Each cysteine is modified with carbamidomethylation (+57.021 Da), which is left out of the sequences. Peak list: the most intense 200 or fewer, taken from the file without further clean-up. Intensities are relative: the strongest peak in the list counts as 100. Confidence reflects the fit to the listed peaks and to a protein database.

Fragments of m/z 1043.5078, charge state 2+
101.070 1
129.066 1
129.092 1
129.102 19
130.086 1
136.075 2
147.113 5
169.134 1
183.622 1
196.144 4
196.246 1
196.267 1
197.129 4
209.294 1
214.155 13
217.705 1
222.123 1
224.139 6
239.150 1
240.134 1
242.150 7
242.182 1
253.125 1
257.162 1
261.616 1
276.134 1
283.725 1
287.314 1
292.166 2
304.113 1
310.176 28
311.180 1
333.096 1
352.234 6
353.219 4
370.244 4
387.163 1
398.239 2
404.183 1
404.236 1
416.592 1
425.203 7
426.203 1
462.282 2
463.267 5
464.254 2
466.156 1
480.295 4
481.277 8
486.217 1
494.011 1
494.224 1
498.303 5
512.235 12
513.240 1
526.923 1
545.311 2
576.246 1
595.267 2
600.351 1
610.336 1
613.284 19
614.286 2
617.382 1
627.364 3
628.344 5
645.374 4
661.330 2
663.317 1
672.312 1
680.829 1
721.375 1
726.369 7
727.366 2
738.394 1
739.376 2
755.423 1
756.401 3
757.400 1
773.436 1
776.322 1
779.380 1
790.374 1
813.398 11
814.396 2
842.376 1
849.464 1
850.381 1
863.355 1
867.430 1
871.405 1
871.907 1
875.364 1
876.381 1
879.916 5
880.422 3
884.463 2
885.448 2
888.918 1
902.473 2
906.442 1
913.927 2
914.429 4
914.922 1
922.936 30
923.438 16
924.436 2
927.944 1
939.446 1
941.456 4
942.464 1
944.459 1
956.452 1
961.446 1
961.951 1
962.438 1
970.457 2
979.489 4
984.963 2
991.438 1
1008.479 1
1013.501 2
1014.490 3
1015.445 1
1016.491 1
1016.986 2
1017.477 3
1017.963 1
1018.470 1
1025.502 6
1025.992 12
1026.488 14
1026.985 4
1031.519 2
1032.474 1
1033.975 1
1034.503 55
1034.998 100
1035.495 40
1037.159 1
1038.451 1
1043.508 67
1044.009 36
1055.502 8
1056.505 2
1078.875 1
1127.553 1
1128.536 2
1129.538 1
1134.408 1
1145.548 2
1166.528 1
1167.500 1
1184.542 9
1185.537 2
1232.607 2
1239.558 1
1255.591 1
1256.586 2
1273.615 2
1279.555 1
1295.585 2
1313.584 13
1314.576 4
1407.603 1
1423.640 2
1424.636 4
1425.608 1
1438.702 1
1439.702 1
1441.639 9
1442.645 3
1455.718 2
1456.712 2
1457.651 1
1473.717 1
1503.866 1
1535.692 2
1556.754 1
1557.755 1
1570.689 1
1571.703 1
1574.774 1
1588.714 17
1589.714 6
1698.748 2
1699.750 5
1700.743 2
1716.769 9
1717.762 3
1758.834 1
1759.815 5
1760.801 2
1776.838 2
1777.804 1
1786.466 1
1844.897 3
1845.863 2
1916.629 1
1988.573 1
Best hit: QIKQFQEENQSLTSDYK
Estimated probability: 0.99
Chemical formula: C90H140N24O33
Explained intensity: 81%
Bond coverage: 15 of 16
Measured neutral mass: 2085.001 Da
Order not shown by the fragments: Q1-I2
Ion assignments:
a1	101.070
y1-18	129.102
y1-17	130.086
immonium Y	136.075
y1	147.113
a2	214.155
b2-18	224.139
b2	242.150
int(KQ)	257.162
int(QF)	276.134
y2-18	292.166
int(TSD)	304.113
y2	310.176
y2 isotope	311.180
b3-18	352.234
b3-17	353.219
b3	370.244
y3	425.203
y3 isotope	426.203
b4-18	480.295
b4-17	481.277
y4-18	494.224
b4	498.303
y4	512.235
y4 isotope	513.240
y5-18	595.267
y5	613.284
y5 isotope	614.286
b5-18	627.364
b5-17	628.344
b5	645.374
b11-17(2+)	672.312
b11(2+)	680.829
y6	726.369
b6-18	755.423
b6-17	756.401
b6-17 isotope	757.400
b6	773.436
b13-17(2+)	779.380
y7	813.398
y7 isotope	814.396
y14-17(2+)	850.381
b15-18(2+)	879.916
b15-18(2+) isotope	880.422
b7-18	884.463
b7-17	885.448
b15(2+)	888.918
b7	902.473
y15-18(2+)	913.927
y15-17(2+)	914.429
y15(2+)	922.936
y15(2+) isotope	923.438
y8	941.456
y8 isotope	942.464
b16-18(2+)	961.446
b16-18(2+) isotope	961.951
b16(2+)	970.457
b8-18	1013.501
b8-17	1014.490
b8	1031.519
parent-18(2+)	1034.503
parent-17(2+)	1034.998
parent-17(2+) isotope	1035.495
parent(2+)	1043.508
parent(2+) isotope	1044.009
y9	1055.502
y9 isotope	1056.505
b9-18	1127.553
b9-17	1128.536
b9-17 isotope	1129.538
b9	1145.548
y10-18	1166.528
y10	1184.542
y10 isotope	1185.537
b10-17	1256.586
b10	1273.615
y11-18	1295.585
y11	1313.584
y12-18	1423.640
y12	1441.639
y12 isotope	1442.645
b12-18	1455.718
b12-18 isotope	1456.712
b13-17	1557.755
y13-18	1570.689
y13-18 isotope	1571.703
b13	1574.774
y13	1588.714
y13 isotope	1589.714
y14-18	1698.748
y14-17	1699.750
y14-17 isotope	1700.743
y14	1716.769
y14 isotope	1717.762
b15-18	1758.834
b15-17	1759.815
b15	1776.838

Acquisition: Recorded for this sample: run type: standard. Precursor fragmentation: HCD. Source: synthetic peptides.